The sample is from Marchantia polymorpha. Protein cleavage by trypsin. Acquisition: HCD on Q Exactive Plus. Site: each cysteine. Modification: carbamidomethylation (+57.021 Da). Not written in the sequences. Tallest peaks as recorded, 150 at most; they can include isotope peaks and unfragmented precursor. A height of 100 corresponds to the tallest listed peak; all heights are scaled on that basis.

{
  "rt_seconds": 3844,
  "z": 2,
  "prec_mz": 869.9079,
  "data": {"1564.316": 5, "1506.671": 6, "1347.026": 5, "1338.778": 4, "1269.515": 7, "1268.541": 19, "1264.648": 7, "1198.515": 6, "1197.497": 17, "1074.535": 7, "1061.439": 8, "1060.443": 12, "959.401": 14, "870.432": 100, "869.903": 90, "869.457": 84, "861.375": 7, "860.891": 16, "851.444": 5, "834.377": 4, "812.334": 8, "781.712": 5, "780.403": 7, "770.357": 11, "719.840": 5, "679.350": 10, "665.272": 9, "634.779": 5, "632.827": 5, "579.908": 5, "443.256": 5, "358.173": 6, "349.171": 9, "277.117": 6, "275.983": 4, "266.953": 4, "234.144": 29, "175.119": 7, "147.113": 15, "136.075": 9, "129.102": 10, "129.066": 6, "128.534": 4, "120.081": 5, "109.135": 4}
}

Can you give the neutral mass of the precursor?
1737.801 Da, found by subtracting 1.00728 from the m/z and multiplying the difference by 2.

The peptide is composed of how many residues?
Peptide length = 17 residues.

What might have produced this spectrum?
{"AGATGIAHTFFSNDDSK": "near certain"}

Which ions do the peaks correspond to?
869.90 precursor++; 234.14 y2+; 1268.54 y11+; 1197.50 y10+; 860.89 precursor-H2O++; 147.11 y1+; 959.40 y8+; 1060.44 y9+; 770.36 y14++; 129.10 y1-H2O+; 679.35 b8+; 665.27 y6+; 349.17 y3+; 1061.44 y9+ isotope; 812.33 y7+; 861.38 precursor-NH3++; 780.40 b9+; 1074.54 b11+; 358.17 b5+; 129.07 b2+; 120.08 immonium F; 719.84 y13++; 634.78 y11++; 834.38 y16++